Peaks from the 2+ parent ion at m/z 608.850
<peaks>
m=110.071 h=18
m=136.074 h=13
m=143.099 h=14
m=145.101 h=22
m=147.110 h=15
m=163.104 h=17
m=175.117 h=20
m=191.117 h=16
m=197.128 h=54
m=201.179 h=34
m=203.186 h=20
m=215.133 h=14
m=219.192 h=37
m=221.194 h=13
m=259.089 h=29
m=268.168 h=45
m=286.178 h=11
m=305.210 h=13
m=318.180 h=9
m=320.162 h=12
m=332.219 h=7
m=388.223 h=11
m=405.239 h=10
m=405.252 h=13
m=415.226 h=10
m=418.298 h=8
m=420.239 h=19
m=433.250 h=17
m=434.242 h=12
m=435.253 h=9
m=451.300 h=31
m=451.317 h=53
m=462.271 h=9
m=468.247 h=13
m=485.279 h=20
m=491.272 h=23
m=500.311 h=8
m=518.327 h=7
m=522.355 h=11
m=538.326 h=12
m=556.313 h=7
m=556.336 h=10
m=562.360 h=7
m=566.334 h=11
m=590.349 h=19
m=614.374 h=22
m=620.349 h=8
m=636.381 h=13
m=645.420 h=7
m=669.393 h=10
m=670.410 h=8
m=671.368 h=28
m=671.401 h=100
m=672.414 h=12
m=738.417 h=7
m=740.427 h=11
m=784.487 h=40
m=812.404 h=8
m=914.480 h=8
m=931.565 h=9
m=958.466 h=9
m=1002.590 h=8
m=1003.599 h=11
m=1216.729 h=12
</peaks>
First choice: LTAFLGYK[iTRAQ8plex] 0.99
Intensity explained: 42%
Cleavages seen: 6 of 7
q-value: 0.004
Ion assignments: 136.074 Y immonium | 197.128 b2-H2O | 215.133 b2 | 268.168 b3-H2O | 286.178 b3 | 305.210 tag ion | 318.180 internal FLG | 320.162 internal TAF | 405.252 a4 | 415.226 b4-H2O | 433.250 b4 | 451.317 y1 | 614.374 y2 | 671.401 y3 | 672.414 y3 isotope | 784.487 y4 | 931.565 y5 | 1002.590 y6 | 1216.729 precursor

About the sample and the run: The sample comes from Arachis hypogaea. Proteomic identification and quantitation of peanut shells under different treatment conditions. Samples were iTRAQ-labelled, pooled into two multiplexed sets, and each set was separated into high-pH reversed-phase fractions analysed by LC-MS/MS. Digested with trypsin. Run on TripleTOF 5600.